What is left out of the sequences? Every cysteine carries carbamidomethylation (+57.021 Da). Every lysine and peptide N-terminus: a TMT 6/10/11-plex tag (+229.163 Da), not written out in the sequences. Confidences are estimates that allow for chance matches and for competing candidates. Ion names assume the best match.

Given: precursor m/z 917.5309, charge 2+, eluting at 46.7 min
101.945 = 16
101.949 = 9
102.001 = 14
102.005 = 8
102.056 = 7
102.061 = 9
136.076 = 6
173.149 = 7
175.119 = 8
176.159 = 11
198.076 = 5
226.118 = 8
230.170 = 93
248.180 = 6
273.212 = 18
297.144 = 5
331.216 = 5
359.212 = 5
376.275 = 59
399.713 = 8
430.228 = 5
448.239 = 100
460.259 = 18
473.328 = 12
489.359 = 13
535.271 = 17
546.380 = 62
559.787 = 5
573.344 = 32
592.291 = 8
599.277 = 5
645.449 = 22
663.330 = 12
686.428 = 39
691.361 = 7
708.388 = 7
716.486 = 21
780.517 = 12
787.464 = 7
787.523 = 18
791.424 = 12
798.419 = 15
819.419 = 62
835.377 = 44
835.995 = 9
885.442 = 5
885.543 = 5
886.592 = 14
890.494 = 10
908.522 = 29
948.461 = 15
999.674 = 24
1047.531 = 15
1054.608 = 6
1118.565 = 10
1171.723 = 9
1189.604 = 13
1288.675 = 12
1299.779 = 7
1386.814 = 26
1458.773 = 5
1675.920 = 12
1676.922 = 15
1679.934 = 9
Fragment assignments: y1 (376.275), y2 (489.359), y3 (546.380), y4 (645.449), y5 (716.486), y6 (787.523), y7 (886.592), y8 (999.674), y10 (1171.723), y12 (1299.779), y13 (1386.814), b1 (448.239), b2 (535.271), b3 (592.291), b4 (663.330), b6 (835.377), b7 (948.461), b8 (1047.531), b9 (1118.565), b10 (1189.604), b11 (1288.675), b13 (1458.773), precursor-H2O++ (908.522), cleaved tag (230.170)
Likeliest peptide: W[Dioxidation]SGAGDIVAAVGLK (90%)
Modifications: dioxidation on W1; Formula: C77[13C]8H138N18[15N]2O24; Mass error: +3.8 ppm; Cleavages seen: 12 of 13; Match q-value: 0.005; Protein: Elongation factor G (fusA, A0A6P1ZH09); Position in protein: 369-382; Species: Oceanidesulfovibrio marinus

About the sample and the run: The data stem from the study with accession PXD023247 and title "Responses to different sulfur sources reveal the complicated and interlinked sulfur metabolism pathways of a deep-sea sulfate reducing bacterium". Organism(s): Oceanidesulfovibrio marinus. Sample conditions: run type: fraction series; strain: CS1; material: cells. The sample was digested using trypsin. The mass spectrometer used was Q Exactive Plus, with HCD as the fragmentation method.